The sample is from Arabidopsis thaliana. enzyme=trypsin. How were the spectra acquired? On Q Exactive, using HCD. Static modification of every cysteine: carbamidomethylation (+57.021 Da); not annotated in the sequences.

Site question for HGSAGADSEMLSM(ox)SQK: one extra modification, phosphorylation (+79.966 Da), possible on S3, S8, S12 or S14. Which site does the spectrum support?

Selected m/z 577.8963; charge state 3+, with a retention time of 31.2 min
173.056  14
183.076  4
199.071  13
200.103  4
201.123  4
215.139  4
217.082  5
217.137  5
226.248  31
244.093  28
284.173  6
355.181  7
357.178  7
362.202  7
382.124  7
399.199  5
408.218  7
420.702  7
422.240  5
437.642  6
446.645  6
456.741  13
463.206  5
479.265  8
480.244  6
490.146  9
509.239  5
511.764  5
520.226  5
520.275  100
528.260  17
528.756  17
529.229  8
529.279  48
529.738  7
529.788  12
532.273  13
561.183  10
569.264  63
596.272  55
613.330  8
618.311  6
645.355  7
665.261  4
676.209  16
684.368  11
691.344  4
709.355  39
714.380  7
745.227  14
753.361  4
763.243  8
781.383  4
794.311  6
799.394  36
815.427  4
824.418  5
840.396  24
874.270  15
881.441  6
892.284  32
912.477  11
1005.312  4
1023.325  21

The site is S3: HGS(ph)AGADSEMLSM(ox)SQK. Supporting ion data: b5 at 490.146, b6 at 561.183 and b7 at 676.209. Fit: S3, not S8. y5 at 596.272, y6 at 709.355 and b9 at 892.284: consistent with S3, not with S12. For y5 at 596.272, y6 at 709.355 and b9 at 892.284, S3 gives a match and placement on S14 gives none.

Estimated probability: 99%
Explained peaks: 596.272 [y5]; 709.355 [y6]; 892.284 [b9]; 840.396 [y7]; 1023.325 [b10]; 676.209 [b7]; 874.270 [b9-H2O]; 745.227 [b8-H2O]; 532.273 [y5-CH4SO]; 561.183 [b6]; 490.146 [b5]; 763.243 [b8]; 355.181 [y6²⁺]; 420.702 [y7²⁺]; 645.355 [y6-CH4SO]; 382.124 [b8²⁺]; 362.202 [y3]; 794.311 [b9-H3PO4]; 446.645 [b9²⁺]; 437.642 [b9-H2O²⁺]; 509.239 [y4]; 463.206 [b6-H3PO4]; 520.226 [y9-NH3²⁺]; 1005.312 [b10-H2O]; 200.103 [AGA internal]; 665.261 [b8-H3PO4]; 691.344 [y6-H2O]
Probably co-isolated: DGAIDATIDHK/2 at m/z 578.29, with 173.056 [b2]; 244.093 [b3]; 284.173 [y2]; 357.178 [b4]; 399.199 [y3]; 613.330 [y5]; 684.368 [y6]; 799.394 [y7]; 912.477 [y8]